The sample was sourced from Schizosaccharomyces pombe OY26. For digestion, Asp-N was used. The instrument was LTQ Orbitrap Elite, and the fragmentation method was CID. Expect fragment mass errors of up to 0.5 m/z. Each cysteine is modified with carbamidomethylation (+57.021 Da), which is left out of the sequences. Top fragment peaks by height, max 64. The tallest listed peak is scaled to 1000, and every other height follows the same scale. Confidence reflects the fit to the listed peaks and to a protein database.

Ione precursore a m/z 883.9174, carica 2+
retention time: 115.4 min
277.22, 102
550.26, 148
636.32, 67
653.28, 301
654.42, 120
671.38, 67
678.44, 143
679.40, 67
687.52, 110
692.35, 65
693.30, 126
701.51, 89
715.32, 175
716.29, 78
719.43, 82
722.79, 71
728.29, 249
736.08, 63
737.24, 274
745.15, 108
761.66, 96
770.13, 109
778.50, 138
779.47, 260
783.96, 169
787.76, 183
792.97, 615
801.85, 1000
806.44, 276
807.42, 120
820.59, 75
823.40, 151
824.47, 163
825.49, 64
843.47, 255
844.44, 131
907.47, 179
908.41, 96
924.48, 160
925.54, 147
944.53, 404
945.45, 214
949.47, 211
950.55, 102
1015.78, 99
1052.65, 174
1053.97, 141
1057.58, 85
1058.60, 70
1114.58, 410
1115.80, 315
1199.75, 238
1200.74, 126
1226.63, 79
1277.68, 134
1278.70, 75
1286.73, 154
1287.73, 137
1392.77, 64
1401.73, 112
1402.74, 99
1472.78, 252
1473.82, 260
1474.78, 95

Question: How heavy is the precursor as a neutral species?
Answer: Result 1765.820 Da; calc: (m/z − 1.00728) × 2.

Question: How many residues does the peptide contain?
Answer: Length: 15 residues.

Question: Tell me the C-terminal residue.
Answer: F (phenylalanine).

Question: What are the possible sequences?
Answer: DLFNYGLTKFSDAEF
How sure: 0.99

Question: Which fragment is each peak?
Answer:
- y2-H2O, 277.22
- y5-H2O, 550.26
- b5-NH3, 636.32
- b5, 653.28
- b5 13C, 654.42
- y12-H2O²⁺, 687.52
- b6-H2O, 692.35
- b6-NH3, 693.30
- b12²⁺, 701.51
- y6, 715.32
- y6 13C, 716.29
- y13²⁺, 770.13
- b14²⁺, 801.85
- b7-NH3, 806.44
- b7-NH3 13C, 807.42
- b7, 823.40
- y7, 843.47
- y7 13C, 844.44
- b8-NH3, 907.47
- b8-NH3 13C, 908.41
- b8, 924.48
- y8, 944.53
- y8 13C, 945.45
- b9, 1052.65
- y9, 1057.58
- y9 13C, 1058.60
- y10, 1114.58
- b10, 1199.75
- b10 13C, 1200.74
- y11, 1277.68
- y11 13C, 1278.70
- b11, 1286.73
- b11 13C, 1287.73
- b12, 1401.73
- b12 13C, 1402.74
- b13, 1472.78
- b13 13C, 1473.82

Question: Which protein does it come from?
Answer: Protein rds1 (rds1, P53693), residues 94 to 108.

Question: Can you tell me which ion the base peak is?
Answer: The m/z 801.85 peak is b14²⁺, meaning the first 14 residues (DLFNYGLTKFSDAE), charge 2+.

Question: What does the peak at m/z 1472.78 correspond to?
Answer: For m/z 1472.78, the assignment is b13: the first 13 residues (DLFNYGLTKFSDA), charge 1+.

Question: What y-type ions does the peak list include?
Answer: y6, y7, y8, y9, y10, y11 and y13.